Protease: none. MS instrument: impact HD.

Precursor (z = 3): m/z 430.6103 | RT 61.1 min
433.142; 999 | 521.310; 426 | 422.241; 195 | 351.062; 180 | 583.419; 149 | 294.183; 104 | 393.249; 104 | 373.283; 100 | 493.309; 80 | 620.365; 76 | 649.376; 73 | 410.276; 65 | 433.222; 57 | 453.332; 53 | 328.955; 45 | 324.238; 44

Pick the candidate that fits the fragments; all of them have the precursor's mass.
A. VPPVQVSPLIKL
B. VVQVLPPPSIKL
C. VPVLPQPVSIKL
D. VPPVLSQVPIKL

A, which is VPPVQVSPLIKL. How many b and y ions does each candidate match? 5 for A, 1 for B, 1 for C and 3 for D.

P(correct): 0.99
Labelled peaks:
294.183  b3
373.283  y3
393.249  b4
422.241  internal PPVQ
521.310  b5
583.419  y5